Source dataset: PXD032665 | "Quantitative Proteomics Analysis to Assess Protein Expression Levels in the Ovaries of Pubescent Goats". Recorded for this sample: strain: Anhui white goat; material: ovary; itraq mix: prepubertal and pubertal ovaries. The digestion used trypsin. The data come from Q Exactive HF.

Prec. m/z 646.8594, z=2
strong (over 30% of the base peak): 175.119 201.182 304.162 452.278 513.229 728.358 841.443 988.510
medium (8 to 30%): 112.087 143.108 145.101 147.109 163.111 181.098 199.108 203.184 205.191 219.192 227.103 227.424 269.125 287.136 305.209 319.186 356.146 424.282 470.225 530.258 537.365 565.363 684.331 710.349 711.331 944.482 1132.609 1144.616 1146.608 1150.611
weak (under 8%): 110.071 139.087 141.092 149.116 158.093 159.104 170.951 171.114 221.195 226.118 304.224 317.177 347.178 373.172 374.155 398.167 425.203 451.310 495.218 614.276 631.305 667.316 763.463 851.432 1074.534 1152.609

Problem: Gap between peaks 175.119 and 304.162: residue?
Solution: The observed gap, 129.043, agrees with the residue mass of glutamate (E), 129.043.

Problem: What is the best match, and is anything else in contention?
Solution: (+304.21)-FLPTPEER [0.99]

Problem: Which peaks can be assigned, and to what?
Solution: {"immonium R-17": 112.087, "y1-17": 158.093, "PT-28 internal": 171.114, "y1": 175.119, "PT-18 internal": 181.098, "PT internal": 199.108, "PE internal": 227.103, "y2-17": 287.136, "y2": 304.162, "PEE internal": 356.146, "a1": 424.282, "PTPE internal": 425.203, "b1": 452.278, "y4-17": 513.229, "y4": 530.258, "a2": 537.365, "b2": 565.363, "y5-17": 614.276, "y5": 631.305, "y6-18": 710.349, "y6-17": 711.331, "y6": 728.358, "b4": 763.463, "y7": 841.443}

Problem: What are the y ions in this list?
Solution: y1, y2, y4, y5, y6 and y7.